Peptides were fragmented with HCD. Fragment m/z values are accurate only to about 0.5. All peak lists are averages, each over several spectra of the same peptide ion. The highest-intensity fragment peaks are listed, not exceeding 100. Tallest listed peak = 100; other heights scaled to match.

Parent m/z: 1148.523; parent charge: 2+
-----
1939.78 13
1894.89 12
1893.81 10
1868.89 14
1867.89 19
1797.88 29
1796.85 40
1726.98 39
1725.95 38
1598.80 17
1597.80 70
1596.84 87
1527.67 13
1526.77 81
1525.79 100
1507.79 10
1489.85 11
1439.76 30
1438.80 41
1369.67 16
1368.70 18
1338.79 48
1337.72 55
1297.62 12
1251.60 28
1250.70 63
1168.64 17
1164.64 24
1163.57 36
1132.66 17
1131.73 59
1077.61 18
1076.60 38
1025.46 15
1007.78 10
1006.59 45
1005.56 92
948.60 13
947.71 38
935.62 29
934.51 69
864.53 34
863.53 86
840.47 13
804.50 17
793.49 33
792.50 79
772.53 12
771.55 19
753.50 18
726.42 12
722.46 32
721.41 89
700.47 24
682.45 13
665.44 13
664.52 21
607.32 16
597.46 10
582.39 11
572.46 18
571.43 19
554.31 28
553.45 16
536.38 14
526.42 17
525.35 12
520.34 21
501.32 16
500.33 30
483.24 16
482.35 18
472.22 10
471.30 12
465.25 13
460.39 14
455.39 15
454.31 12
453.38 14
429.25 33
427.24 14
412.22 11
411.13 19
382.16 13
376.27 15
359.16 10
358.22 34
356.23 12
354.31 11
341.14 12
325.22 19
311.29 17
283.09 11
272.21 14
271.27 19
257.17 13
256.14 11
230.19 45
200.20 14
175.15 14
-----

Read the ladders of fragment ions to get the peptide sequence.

In neutral form, the 2+ precursor at m/z 1148.523 has a mass of 2295.031 Da.

We read the y series from the C-terminus, starting from water plus a proton (19.018):
y1 175.15: +156.13 = R
y ion 376.27: +201.12 = tentatively N + S, order unknown
y ion 520.34: +144.07 = tentatively G + S, order unknown
y ion 607.32: +86.98 = S
y ion 664.52: +57.20 = G
y ion 721.41: +56.89 = G
y ion 792.50: +71.09 = A
y ion 863.53: +71.03 = A
y ion 934.51: +70.98 = A
y ion 1005.56: +71.05 = A
y ion 1076.60: +71.04 = A
y ion 1163.57: +86.97 = S
y ion 1250.70: +87.13 = S
y ion 1337.72: +87.02 = S
y ion 1438.80: +101.08 = T
y ion 1525.79: +86.99 = S
y ion 1596.84: +71.05 = A
y ion 1725.95: +129.11 = E
y ion 1796.85: +70.90 = A
y ion 1867.89: +71.04 = A
From the end of the y ladder to the whole peptide (MH+): 428.15 = an unresolved gap

b series, N-terminal end first, starting from the mass of a proton (1.007):
b2 230.19: +229.18 = tentatively D + N, or K/Q + T, order unknown
b3 358.22: +128.03 = K/Q
b4 429.25: +71.03 = A
b5 500.33: +71.08 = A
b6 571.43: +71.10 = A
b7 700.47: +129.04 = E
b8 771.55: +71.08 = A

The steps fix [229.18 Da](K/Q)AAAEASTSSSAAAAAGGS[144.07 Da][201.12 Da]R, where a mass stands for residues that they leave open.

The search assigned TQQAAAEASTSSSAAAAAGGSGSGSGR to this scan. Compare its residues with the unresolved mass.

229.18 = TQ (calculated 229.106)
144.07 = GS (calculated 144.053)
201.12 = GSG (calculated 201.075)
The peptide's calculated mass is 2295.032 Da.

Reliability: almost certain, 99%
Fragment assignments:
- y1 +R, 175.15
- y4 +GSG, 376.27
- y6 +GS, 520.34
- y7 +S, 607.32
- y8 +G, 664.52
- y9 +G, 721.41
- y10 +A, 792.50
- y11 +A, 863.53
- y12 +A, 934.51
- y13 +A, 1005.56
- y14 +A, 1076.60
- y15 +S, 1163.57
- y15^2, 582.39
- y16 +S, 1250.70
- y17 +S, 1337.72
- y18 +T, 1438.80
- y19 +S, 1525.79
- y20 +A, 1596.84
- y21 +E, 1725.95
- y22 +A, 1796.85
- y23 +A, 1867.89
- b2 +TQ, 230.19
- b3 +Q, 358.22
- b4 +A, 429.25
- b5 +A, 500.33
- b6 +A, 571.43
- b7 +E, 700.47
- b8 +A, 771.55
- y19-18, 1507.79
- b3-17, 341.14
- b5-18, 482.35
- b6-18, 553.45
- b6-17, 554.31
- b7-18, 682.45
- b8-18, 753.50
- b9-18, 840.47
- b3 isotope, 359.16
- y9 isotope, 722.46
- b8 isotope, 772.53
- y10 isotope, 793.49
- y11 isotope, 864.53
- y12 isotope, 935.62
- y13 isotope, 1006.59
- y14 isotope, 1077.61
- y15 isotope, 1164.64
- y16 isotope, 1251.60
- y17 isotope, 1338.79
- y18 isotope, 1439.76
- y19 isotope, 1526.77
- y20 isotope, 1597.80
- y21 isotope, 1726.98
- y22 isotope, 1797.88
- y23 isotope, 1868.89